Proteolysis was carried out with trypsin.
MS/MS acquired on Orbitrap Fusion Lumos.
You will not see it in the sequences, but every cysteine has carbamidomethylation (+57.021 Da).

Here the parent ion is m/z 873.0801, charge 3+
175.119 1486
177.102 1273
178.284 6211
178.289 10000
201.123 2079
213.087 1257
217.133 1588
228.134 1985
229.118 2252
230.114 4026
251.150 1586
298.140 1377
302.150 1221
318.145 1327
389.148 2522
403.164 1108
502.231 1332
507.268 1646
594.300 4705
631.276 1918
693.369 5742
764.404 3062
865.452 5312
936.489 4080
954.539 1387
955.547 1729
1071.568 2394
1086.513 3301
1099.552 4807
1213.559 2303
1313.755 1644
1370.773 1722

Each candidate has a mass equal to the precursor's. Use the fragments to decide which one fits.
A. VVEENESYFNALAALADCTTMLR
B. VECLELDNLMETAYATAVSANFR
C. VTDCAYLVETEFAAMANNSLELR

Choice B (VECLELDNLMETAYATAVSANFR). b and y ions matched to peaks: 1 for A, 13 for B and 2 for C.

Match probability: 99%
Ions assigned:
175.119: y1
201.123: a2
228.134: NL internal
229.118: b2
389.148: b3
403.164: ECL internal
502.231: b4
507.268: y4
594.300: y5
631.276: b5
693.369: y6
764.404: y7
865.452: y8
936.489: y9
1086.513: b9
1099.552: y10